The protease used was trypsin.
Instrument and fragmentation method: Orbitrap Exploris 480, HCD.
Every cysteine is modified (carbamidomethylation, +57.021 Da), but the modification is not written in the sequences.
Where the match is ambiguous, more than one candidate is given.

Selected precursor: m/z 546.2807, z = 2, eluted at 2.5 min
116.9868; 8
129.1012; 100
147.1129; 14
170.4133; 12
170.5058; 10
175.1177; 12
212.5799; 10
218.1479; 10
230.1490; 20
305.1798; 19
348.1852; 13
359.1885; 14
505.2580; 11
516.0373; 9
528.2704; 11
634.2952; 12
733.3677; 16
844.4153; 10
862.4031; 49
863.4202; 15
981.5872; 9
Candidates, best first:
#1 TKEVEAESAK - 99%
Modifications: none; Monoisotopic mass: 1090.5506 Da; Precursor error: -3.5 ppm; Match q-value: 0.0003; Neutral mass: 1090.547 Da; Stretches of unproven order: T1-K2, A6-E7
Peak labels:
mz,ion
129.10,y1-H2O
147.11,y1
218.15,y2
230.15,b2
305.18,y3
359.19,b3
505.26,y5
634.30,y6
733.37,y7
844.42,y8-H2O
862.40,y8